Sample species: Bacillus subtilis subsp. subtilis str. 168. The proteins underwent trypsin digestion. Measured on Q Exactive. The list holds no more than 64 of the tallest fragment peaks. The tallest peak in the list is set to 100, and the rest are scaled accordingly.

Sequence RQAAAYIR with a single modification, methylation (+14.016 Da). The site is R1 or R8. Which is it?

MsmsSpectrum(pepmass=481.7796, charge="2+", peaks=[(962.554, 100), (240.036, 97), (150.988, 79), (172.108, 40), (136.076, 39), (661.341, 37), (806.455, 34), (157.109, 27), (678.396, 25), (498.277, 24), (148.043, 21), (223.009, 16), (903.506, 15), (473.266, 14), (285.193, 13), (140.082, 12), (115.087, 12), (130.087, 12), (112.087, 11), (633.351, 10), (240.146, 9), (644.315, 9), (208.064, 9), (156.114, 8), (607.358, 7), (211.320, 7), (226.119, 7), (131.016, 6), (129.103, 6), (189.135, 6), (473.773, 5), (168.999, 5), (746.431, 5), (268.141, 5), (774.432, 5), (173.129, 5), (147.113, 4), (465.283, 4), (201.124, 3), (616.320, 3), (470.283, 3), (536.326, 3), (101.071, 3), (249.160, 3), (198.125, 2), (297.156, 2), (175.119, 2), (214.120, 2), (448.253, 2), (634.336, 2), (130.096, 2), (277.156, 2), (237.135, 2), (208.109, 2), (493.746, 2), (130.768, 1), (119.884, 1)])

The observation of b(6) at 661.341, y(6) at 678.396 and y(7) at 806.455 is consistent with R8 and inconsistent with R1. The site is R8, that is, RQAAAYIR[Methyl].

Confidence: probable, 90%
Ions assigned: immonium Q at 101.07 | immonium R-NH3 at 112.09 | immonium Y at 136.08 | y(1)-NH3 at 172.11 | y(1) at 189.14 | internal AAA at 214.12 | b(2)-NH3 at 268.14 | y(2)-NH3 at 285.19 | y(3)-NH3 at 448.25 | y(3) at 465.28 | a(5) at 470.28 | parent-NH3++ at 473.27 | b(5) at 498.28 | y(4) at 536.33 | y(5) at 607.36 | a(6) at 633.35 | b(6)-NH3 at 644.32 | b(6) at 661.34 | y(6) at 678.40 | a(7) at 746.43 | b(7) at 774.43 | y(7) at 806.46 | parent at 962.55